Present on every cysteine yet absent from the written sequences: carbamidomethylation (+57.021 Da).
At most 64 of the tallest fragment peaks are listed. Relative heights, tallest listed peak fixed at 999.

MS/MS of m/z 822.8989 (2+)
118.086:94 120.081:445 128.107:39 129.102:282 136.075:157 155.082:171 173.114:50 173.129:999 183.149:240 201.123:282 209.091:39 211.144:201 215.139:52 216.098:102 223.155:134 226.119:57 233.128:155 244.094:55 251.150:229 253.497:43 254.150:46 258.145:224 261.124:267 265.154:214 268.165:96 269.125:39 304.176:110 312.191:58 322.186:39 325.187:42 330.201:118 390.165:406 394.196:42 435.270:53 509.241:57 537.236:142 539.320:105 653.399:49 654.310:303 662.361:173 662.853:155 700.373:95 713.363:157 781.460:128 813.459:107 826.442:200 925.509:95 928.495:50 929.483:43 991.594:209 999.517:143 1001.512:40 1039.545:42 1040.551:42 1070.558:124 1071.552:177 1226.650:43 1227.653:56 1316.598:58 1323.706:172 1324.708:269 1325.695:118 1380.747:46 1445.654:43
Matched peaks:
immonium F: 120.081
immonium Y: 136.075
a2: 173.129
b2: 201.123
y2-H2O: 215.139
int. GAD: 244.094
b3: 258.145
int. GPL: 268.165
int. NGP: 269.125
y3-H2O: 312.191
y3: 330.201
y11: 1316.598
Assignment: SIGADFDKFYNGPLT, probability 0.40
Observed mass: 1643.783 Da

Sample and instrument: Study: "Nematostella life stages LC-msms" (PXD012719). Biological source: Nematostella vectensis. Proteins were cut into peptides with trypsin. Note that the data were acquired on Q Exactive with HCD fragmentation.